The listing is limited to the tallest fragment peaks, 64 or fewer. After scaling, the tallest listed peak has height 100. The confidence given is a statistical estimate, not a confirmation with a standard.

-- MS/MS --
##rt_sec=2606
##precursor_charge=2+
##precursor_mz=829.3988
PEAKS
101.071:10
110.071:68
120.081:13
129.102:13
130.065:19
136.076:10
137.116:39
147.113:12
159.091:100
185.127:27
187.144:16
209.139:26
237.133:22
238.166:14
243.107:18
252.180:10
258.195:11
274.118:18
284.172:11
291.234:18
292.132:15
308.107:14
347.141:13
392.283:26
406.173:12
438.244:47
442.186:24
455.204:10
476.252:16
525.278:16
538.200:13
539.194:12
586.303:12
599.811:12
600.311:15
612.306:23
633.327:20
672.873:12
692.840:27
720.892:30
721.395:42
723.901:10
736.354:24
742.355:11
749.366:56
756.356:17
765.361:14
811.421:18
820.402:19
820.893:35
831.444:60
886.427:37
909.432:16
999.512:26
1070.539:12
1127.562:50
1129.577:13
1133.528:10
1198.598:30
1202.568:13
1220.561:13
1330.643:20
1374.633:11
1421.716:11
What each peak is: 159.09 (immonium W) | 110.07 (immonium H) | 749.37 (y7+) | 1127.56 (y11+) | 438.24 (y4+) | 886.43 (y8+) | 820.89 (precursor-NH3++) | 1198.60 (y12+) | 692.84 (y13++) | 185.13 (int. AL) | 999.51 (y9+) | 442.19 (b3-H2O+) | 736.35 (y14++) | 612.31 (y6+) | 820.40 (precursor-H2O++) | 274.12 (b2+) | 756.36 (b14++) | 909.43 (b8+) | 525.28 (y5+) | 600.31 (y12++ 13C) | 1220.56 (b11+) | 129.10 (y1-H2O+) | 1202.57 (b11-H2O+) | 599.81 (y12++) | 1070.54 (y10+) | 147.11 (y1+) | 1374.63 (b13+) | 284.17 (y2+) | 1133.53 (b10+)
Sequence: WSWAGALHHSSPGHK
Reliability: confident, 99%
Monoisotopic mass: 1656.7910 Da
Error: -4.8 ppm
Matched intensity: 55%
Cleavages seen: 13 of 14
From protein: MAP7 domain-containing protein 1 (MAP7D1, Q3KQU3)
Taxon: Homo sapiens
Neutral mass: 1656.783 Da
Stretches of unproven order: P12-G13

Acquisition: This one is from Homo sapiens. The sample: material: cultured cells; method: SILAC triplex (light, medium, heavy), Q Exactive HCD DDA; mixed cell types: embryonic stem cells, embryonic stem cell-derived MSC, bone marrow-derived MSC; extract: chromatin-bound protein fraction; fraction: 12. Digest: trypsin. Method used for fragmentation: HCD.